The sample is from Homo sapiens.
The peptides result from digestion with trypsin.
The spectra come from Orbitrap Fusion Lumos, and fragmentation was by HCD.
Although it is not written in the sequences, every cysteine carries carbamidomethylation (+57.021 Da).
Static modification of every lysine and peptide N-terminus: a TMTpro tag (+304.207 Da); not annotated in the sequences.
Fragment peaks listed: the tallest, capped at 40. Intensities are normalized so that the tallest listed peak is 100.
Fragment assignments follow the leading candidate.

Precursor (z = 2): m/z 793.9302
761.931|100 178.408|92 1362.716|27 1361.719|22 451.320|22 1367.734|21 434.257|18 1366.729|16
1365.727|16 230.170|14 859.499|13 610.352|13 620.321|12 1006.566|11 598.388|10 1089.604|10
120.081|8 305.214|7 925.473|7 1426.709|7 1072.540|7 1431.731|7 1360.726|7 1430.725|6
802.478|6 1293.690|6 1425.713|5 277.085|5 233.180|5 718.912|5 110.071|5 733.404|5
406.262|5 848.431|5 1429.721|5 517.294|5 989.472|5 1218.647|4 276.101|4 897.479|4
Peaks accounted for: 451.320 = y1 | 598.388 = y2 | 802.478 = y4 | 859.499 = y5 | 1006.566 = y6 | 434.257 = b1 | 989.472 = b6 | 1089.604 = y7-64 | 517.294 = b2-64 | 925.473 = b6-64 | 1072.540 = b7-64 | 406.262 = a1 | 761.931 = parent-64^2 | 120.081 = imm F | 305.214 = tag ion
Ranked matches: {"EM[Oxidation]FGGFFK": "secure, 99%"}
Elemental formula: C63[13C]14H113N11[15N]4O18S | Calculated mass: 1585.8460 Da | Matched intensity: 42% | From protein: Sorting nexin-5 (SNX5, Q9Y5X3) | Location: 181-188 | Residues whose order the peaks leave open: G5-F6